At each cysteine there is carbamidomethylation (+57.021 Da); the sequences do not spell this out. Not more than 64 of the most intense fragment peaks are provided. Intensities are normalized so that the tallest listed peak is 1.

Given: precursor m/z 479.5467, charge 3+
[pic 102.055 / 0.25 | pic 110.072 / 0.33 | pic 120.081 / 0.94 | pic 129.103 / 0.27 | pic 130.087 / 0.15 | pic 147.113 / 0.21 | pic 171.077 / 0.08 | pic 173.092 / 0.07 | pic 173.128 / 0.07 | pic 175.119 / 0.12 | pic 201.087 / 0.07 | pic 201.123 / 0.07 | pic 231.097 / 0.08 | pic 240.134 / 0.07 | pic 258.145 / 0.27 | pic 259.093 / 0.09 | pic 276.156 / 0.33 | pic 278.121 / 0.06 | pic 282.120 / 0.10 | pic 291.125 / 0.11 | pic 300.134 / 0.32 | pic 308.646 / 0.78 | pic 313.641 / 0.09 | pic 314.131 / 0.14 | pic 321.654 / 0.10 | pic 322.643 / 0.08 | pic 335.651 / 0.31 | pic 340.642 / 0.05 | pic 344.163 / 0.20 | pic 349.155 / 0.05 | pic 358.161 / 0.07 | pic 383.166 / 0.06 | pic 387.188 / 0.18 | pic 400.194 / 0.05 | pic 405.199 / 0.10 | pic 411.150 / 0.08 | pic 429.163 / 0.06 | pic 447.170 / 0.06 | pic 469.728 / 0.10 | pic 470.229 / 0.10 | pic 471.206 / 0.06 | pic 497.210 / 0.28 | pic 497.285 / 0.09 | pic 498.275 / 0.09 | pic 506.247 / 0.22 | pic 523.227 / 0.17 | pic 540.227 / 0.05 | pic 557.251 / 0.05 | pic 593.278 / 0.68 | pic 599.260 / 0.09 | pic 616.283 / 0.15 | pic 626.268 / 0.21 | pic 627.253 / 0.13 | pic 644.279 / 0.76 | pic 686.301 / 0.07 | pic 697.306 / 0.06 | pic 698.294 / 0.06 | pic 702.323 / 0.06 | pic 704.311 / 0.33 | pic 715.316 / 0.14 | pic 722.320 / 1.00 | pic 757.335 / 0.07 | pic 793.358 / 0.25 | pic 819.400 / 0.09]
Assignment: SGHTNFAESTEEK
Probability correct: 0.99
Modified residues: none; Molecular formula: C59H89N17O25; Theoretical neutral mass: 1435.6216 Da; Explained intensity: 69%; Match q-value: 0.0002; Neutral mass: 1435.618 Da; Order taken from the database: S1-H3
Peak identities: 102.06 imm(E), 110.07 imm(H), 120.08 imm(F), 129.10 y1-18, 130.09 y1-17, 147.11 y1, 173.09 int AE-28, 201.09 int AE, 231.10 int TE, 258.15 y2-18, 259.09 int EE, 276.16 y2, 282.12 b3, 313.64 b6-18^2, 314.13 b6-17^2, 322.64 b6^2, 349.16 b7-18^2, 358.16 b7^2, 383.17 b4, 387.19 y3-18, 405.20 y3, 447.17 int ESTE, 497.21 b5, 506.25 y4, 593.28 y5, 616.28 a6, 626.27 b6-18, 627.25 b6-17, 644.28 b6, 697.31 b7-18, 698.29 b7-17, 704.31 y6-18, 715.32 b7, 722.32 y6, 793.36 y7

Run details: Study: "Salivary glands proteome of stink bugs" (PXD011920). The digest was prepared with trypsin. Spectrometer: Q Exactive Plus.